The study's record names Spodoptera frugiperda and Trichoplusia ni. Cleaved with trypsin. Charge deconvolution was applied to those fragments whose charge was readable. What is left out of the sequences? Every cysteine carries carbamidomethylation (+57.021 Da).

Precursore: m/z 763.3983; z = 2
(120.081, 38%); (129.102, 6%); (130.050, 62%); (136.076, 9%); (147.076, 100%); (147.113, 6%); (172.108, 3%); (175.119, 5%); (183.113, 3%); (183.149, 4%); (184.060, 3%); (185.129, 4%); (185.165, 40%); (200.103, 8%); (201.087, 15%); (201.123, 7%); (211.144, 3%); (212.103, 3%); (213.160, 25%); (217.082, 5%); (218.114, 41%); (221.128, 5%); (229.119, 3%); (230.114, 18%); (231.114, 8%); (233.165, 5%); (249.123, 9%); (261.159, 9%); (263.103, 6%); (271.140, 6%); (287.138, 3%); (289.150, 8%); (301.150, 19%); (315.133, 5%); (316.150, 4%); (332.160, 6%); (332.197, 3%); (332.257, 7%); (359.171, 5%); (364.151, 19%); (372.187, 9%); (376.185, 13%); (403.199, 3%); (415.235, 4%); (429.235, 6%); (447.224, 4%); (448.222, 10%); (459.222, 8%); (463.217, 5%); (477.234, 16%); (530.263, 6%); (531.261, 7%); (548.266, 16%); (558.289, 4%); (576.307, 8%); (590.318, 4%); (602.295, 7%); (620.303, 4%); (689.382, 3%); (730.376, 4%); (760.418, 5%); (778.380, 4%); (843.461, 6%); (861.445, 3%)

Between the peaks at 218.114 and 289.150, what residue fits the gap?
Observed 71.036, residue mass 71.037, matched to alanine (A).

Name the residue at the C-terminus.
It is glutamine (Q).

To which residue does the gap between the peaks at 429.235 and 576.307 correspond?
Peak-to-peak difference 147.072; matches phenylalanine (F), residue mass 147.068.

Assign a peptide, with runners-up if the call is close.
IVTDFLATFTQAAQ
Reliability: firm

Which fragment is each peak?
147.076 (y1), 130.050 (y1-NH3), 218.114 (y2), 185.165 (a2), 120.081 (immonium F), 213.160 (b2), 364.151 (internal-TDF), 301.150 (internal-TQA), 230.114 (internal-TQ), 477.234 (internal-TDFL), 201.087 (y2-NH3), 376.185 (internal-DFL), 448.222 (internal-FTQA), 372.187 (internal-TQAA), 261.159 (internal-FL), 249.123 (internal-TF), 200.103 (y2-H2O), 231.114 (internal-TF-H2O), 289.150 (y3), 576.307 (b5), 201.123 (internal-VT), 429.235 (b4), 263.103 (internal-DF), 843.461 (b8-H2O), 271.140 (y3-H2O), 233.165 (internal-FL-CO), 217.082 (internal-TD), 760.418 (b7), 221.128 (internal-TF-CO), 463.217 (internal-VTDF), 447.224 (internal-DFLA), 316.150 (internal-VTD), 185.129 (internal-LA), 558.289 (b5-H2O), 212.103 (internal-TQ-H2O), 332.197 (internal-FLA), 689.382 (b6), 183.113 (internal-VT-H2O)

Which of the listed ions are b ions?
b2, b4, b5, b6 and b7.

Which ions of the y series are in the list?
y1, y2 and y3.

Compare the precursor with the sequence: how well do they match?
The computed m/z is 763.3985; the error is therefore -0.2 ppm.

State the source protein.
ATP synthase subunit alpha (LOC118265881, A0A2H1W1X7, Spodoptera frugiperda), residues 544 to 557.